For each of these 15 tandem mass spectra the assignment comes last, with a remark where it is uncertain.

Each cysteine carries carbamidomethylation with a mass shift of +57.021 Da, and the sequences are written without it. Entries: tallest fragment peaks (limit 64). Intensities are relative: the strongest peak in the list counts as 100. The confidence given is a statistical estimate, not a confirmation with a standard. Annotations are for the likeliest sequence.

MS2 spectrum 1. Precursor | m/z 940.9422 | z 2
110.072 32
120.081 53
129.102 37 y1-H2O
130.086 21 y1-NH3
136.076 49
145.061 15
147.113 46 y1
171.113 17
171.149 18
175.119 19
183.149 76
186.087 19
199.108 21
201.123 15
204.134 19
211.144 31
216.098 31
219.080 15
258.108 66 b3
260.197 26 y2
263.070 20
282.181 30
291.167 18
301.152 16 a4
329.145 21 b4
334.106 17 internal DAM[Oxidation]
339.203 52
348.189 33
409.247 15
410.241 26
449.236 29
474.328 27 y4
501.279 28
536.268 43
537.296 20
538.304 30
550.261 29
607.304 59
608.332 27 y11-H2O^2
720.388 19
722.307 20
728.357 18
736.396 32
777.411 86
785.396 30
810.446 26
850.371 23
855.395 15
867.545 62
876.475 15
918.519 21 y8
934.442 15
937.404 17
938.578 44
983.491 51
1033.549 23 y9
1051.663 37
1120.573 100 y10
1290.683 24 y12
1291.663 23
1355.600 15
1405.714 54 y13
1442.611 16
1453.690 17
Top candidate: AADAM[Oxidation]DGLSDSDLETLLK, high, 99%
Mods: oxidation on M5
Backbone bonds with an ion: 10 of 17
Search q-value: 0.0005

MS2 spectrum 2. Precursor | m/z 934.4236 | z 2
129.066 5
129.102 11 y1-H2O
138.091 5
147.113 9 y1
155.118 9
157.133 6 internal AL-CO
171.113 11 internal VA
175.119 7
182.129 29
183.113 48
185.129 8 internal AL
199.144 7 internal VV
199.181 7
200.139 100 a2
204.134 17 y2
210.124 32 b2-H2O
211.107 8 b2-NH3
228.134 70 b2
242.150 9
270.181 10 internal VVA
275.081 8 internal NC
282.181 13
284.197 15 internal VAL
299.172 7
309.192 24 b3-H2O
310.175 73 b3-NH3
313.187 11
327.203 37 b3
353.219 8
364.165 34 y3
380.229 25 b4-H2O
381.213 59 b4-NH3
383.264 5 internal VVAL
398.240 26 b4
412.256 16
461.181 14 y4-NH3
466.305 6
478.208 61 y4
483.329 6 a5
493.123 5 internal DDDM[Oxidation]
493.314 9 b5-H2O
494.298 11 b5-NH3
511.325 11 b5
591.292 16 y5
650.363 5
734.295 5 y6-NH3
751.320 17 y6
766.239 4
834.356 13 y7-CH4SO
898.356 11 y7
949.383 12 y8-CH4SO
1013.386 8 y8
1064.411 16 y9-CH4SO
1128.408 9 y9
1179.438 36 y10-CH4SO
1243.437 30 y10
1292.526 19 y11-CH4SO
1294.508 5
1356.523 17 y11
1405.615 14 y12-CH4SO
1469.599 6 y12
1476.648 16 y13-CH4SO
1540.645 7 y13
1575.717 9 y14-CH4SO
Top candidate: QVVALIDDDM[Oxidation]CINCGK at M+1, high, 99%
Mods: oxidation on M10
Backbone bonds with an ion: 14 of 15
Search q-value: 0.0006

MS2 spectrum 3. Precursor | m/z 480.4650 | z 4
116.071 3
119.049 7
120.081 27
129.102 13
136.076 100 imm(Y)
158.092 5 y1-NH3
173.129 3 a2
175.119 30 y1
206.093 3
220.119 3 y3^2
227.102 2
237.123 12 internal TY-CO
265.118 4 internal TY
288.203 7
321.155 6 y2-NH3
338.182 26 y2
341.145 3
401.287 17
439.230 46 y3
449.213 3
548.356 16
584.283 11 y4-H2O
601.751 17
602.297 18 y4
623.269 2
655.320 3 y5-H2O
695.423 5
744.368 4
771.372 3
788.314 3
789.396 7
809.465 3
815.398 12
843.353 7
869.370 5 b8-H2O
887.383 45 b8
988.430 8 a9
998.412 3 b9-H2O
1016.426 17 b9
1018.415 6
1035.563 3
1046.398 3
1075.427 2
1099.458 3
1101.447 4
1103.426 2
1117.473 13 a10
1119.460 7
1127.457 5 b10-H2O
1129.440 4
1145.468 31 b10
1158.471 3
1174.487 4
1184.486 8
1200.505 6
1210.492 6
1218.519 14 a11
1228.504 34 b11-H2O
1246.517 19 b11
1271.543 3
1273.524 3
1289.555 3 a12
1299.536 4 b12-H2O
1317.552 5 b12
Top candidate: VTYSGLLDEETAYTYR with a calcium ion in place of two protons (+37.947 Da); the site is not settled, fairly high, 90%

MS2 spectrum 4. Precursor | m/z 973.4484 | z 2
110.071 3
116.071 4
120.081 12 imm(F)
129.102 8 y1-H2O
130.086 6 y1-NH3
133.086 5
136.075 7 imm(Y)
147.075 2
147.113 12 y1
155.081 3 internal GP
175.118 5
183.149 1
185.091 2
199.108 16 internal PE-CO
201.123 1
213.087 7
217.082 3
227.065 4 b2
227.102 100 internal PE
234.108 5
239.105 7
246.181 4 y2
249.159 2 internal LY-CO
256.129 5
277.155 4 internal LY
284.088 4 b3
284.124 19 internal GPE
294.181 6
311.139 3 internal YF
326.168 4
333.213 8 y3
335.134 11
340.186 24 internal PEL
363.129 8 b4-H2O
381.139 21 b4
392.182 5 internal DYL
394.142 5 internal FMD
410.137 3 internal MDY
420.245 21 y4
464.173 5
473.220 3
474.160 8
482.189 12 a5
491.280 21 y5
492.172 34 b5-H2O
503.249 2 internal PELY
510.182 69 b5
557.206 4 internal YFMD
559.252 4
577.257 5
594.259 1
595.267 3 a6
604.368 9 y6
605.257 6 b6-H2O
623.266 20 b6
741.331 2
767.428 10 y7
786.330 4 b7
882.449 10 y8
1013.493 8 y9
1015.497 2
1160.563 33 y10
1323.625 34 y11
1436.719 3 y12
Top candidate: EN[Ammonia-loss]GPELYFMDYLASSVK, medium, 70%

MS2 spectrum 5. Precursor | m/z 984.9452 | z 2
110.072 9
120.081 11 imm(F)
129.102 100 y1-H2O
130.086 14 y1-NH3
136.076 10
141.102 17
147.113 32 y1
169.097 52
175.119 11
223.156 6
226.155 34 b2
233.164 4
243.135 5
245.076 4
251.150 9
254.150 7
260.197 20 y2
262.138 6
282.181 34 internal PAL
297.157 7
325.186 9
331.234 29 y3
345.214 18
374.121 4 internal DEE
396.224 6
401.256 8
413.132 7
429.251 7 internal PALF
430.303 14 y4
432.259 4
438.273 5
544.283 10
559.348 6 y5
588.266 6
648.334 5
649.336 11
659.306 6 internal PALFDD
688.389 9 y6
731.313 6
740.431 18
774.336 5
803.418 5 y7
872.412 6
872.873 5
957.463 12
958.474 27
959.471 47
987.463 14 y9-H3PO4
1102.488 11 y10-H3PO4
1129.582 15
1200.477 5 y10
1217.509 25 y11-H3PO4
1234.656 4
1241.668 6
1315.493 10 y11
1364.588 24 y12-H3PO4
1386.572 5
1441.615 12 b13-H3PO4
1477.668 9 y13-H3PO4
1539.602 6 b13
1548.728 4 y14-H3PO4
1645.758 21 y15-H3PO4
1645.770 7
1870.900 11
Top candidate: PKPALFDDDS[Phospho]DEEVALK, fairly high, 95%
Mods: phosphorylation on S10
Backbone bonds with an ion: 10 of 16
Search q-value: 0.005

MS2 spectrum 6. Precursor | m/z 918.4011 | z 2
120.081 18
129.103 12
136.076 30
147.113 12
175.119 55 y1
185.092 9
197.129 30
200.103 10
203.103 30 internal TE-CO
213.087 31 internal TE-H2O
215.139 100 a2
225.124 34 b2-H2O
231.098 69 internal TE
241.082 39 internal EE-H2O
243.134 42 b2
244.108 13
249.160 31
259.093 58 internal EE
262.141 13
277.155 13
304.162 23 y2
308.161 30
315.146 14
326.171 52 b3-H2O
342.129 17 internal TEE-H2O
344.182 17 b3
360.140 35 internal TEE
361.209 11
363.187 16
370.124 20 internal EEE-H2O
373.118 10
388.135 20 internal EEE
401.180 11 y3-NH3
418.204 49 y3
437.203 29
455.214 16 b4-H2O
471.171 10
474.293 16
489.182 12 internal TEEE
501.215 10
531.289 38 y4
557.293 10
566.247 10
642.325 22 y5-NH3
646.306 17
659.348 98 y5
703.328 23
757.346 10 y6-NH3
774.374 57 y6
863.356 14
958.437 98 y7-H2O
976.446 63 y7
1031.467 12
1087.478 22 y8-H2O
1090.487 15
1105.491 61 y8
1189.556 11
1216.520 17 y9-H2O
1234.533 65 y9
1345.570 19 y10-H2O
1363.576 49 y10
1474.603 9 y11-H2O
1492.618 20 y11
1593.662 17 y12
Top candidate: ELTEEEEW[Oxidation]DQLNER, fairly high, 90%
Mods: oxidation on W8
Backbone bonds with an ion: 12 of 13
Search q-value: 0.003

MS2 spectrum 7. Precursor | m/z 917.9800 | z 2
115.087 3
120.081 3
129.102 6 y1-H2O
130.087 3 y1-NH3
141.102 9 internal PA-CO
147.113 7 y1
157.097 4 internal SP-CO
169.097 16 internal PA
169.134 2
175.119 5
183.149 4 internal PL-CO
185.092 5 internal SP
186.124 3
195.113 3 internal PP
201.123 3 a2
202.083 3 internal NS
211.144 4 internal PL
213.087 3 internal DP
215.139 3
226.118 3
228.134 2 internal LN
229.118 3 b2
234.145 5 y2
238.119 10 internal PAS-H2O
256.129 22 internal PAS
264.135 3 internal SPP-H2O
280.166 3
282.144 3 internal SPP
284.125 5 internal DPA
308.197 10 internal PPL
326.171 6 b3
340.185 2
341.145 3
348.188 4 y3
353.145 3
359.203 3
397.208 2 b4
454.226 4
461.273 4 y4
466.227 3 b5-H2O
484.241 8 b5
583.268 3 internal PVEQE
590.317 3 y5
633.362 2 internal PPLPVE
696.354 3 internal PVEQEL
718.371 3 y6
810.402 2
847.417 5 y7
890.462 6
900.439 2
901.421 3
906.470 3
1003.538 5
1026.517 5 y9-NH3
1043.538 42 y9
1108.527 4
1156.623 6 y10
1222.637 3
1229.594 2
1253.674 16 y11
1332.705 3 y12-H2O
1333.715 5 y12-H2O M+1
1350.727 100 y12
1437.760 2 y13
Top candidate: LDPASPPLPVEQELNSK at M+1, fairly high, 90%
Mods: none
Backbone bonds with an ion: 14 of 16
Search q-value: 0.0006

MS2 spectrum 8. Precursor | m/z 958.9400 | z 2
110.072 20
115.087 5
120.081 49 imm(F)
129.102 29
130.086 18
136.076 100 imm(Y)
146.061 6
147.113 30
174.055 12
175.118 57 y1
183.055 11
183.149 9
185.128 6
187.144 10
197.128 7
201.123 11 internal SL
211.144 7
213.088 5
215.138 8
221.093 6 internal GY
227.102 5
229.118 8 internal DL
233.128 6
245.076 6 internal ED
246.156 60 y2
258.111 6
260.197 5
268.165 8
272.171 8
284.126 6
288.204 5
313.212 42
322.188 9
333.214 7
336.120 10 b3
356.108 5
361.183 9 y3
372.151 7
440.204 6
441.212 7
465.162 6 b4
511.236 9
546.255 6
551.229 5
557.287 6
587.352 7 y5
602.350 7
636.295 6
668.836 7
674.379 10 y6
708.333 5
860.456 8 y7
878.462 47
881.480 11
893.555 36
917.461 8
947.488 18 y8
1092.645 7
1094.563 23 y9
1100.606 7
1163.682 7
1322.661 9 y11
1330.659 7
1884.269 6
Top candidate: DGYEEDLFSWSLLDAR at M+1, high, 99%
Mods: none
Backbone bonds with an ion: 11 of 15
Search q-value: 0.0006

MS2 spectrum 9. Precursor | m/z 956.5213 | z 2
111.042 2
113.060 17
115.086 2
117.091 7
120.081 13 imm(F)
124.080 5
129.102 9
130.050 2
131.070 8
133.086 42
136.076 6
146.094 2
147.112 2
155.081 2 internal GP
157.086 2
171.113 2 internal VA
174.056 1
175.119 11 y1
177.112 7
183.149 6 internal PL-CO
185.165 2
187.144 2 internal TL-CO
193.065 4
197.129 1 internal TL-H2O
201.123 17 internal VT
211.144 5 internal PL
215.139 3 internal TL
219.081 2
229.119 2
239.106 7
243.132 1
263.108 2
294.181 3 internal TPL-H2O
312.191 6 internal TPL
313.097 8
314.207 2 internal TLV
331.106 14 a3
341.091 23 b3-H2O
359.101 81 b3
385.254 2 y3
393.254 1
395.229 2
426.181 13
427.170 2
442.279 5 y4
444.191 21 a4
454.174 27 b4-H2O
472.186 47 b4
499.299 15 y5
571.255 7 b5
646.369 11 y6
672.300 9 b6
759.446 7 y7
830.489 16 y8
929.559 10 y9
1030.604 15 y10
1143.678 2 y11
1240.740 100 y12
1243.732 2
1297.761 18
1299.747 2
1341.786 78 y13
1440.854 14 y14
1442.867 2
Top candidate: CN[Ammonia-loss]TLVTPLTVALFGGPLR, medium, 75%

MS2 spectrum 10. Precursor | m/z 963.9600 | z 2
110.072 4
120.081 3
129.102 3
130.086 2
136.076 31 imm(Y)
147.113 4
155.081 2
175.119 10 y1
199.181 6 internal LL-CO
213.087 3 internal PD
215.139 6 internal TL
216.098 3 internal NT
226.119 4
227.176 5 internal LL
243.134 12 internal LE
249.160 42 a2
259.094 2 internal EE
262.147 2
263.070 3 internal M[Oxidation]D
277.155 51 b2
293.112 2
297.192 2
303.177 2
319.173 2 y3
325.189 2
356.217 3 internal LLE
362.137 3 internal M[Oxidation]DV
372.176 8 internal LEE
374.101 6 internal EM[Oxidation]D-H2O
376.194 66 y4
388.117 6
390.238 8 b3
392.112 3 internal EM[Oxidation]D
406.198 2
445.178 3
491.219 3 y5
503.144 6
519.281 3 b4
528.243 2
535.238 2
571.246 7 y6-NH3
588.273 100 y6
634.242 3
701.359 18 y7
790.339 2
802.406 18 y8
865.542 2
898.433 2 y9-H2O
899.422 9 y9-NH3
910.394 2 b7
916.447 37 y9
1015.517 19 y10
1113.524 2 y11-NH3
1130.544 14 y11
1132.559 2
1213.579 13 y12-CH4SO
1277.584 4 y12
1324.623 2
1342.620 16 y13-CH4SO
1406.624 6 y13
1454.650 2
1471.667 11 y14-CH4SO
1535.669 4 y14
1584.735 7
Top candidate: YLLEEM[Oxidation]DVNTLPDGGSR at M+2, fairly high, 90%
Mods: oxidation on M6
Backbone bonds with an ion: 14 of 16
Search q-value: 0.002

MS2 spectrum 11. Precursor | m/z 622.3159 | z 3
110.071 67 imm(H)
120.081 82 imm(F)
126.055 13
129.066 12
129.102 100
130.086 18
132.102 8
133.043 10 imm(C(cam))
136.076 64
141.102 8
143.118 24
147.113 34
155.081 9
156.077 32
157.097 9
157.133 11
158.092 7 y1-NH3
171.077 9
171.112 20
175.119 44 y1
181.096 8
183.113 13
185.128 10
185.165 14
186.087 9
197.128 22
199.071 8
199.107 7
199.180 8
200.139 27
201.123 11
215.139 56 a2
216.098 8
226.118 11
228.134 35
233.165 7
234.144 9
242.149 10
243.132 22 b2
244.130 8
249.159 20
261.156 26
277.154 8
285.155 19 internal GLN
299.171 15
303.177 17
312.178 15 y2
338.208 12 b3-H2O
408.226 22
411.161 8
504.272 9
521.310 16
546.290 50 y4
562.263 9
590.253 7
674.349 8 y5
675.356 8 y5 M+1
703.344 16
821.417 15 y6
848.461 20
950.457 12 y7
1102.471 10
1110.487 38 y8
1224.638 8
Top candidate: ELLGLNLCEFQPHHR at M+2, fairly high, 95%
Mods: only the fixed ones
Backbone bonds with an ion: 8 of 14
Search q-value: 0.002

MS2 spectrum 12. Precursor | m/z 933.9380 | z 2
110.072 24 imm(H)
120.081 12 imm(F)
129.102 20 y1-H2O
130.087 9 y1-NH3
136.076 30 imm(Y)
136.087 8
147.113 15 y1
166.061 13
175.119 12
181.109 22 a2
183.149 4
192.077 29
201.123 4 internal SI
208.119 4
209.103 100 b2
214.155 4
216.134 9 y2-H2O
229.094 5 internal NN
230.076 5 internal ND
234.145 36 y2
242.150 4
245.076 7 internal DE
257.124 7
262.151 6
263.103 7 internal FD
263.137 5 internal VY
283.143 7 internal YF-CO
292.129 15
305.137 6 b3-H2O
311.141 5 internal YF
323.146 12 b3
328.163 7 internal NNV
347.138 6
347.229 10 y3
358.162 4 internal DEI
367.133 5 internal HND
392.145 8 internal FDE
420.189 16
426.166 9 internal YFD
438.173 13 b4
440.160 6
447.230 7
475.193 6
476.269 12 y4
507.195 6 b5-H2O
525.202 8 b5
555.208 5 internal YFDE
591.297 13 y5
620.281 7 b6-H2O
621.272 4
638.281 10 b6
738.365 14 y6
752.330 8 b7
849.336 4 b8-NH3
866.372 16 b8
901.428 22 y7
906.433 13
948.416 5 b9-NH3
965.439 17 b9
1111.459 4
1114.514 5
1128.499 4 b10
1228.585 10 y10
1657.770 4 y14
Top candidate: AHNDSINNVYFDEISK at M+1, high, 99%
Mods: none
Backbone bonds with an ion: 14 of 15
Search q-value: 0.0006

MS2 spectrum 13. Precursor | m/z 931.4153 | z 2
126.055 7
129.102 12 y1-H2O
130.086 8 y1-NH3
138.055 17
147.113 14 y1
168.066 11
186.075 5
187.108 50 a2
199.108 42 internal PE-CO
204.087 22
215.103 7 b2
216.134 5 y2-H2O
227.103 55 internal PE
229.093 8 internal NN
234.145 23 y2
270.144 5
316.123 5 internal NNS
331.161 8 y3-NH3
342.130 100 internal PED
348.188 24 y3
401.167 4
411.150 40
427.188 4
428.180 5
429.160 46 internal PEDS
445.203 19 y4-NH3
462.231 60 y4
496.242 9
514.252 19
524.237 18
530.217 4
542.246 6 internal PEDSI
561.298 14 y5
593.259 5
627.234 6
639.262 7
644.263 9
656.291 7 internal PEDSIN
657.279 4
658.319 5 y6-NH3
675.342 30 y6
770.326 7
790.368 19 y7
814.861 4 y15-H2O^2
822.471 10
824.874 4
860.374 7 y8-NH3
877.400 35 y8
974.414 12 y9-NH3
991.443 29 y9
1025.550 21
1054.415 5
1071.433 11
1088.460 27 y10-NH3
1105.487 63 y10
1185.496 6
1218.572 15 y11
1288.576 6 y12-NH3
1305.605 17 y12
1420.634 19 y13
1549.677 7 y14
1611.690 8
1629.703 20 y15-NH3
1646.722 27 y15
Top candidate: DVPEDSINNSDNVNNSK at M+1, high, 99%
Mods: none
Backbone bonds with an ion: 15 of 16
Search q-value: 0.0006

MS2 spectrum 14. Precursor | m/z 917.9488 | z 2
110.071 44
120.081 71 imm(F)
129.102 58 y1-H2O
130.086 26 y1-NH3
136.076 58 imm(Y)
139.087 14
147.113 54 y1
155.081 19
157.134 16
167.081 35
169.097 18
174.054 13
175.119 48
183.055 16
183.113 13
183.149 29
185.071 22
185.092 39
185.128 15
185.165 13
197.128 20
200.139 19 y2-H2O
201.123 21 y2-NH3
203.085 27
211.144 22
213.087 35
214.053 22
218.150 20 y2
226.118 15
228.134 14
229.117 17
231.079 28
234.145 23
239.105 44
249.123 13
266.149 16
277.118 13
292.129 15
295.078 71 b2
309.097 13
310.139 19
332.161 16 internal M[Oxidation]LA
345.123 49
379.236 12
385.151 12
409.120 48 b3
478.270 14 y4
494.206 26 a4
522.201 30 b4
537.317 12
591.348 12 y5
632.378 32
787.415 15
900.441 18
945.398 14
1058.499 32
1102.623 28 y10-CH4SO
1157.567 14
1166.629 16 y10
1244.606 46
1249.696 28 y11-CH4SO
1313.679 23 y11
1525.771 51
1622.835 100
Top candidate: MM[Dioxidation]NIFGQYVQLM[Oxidation]LAK, low, 50%; alternatively M[Dioxidation]MNIFGQYVQLM[Oxidation]LAK, low, 40%
Positional isomers that this scan does not fully resolve.

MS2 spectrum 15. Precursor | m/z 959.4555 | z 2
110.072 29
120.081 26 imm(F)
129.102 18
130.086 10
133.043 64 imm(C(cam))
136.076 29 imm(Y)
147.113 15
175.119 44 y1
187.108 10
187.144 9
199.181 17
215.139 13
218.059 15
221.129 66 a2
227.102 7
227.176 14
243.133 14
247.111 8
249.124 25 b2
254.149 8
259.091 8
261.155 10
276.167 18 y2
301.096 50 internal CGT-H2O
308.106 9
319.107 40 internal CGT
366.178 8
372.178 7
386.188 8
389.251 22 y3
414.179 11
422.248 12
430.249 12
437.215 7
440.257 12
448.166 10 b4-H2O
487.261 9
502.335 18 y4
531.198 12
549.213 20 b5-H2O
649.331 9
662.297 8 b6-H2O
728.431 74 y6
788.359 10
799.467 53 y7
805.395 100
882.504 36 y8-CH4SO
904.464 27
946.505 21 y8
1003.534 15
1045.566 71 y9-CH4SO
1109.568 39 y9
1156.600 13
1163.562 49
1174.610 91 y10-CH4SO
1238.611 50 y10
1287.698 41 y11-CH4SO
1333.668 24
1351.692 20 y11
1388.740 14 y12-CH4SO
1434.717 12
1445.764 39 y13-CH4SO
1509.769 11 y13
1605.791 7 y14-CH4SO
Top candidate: TFCGTIEYM[Oxidation]APEILTR, high, 99%
Mods: oxidation on M9
Backbone bonds with an ion: 12 of 15
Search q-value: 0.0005

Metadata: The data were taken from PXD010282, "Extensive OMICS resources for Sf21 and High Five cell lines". The study covers Spodoptera frugiperda and Trichoplusia ni. For digestion, trypsin was used. Fragment peaks have been charge-reduced to 1+ wherever their charge could be determined.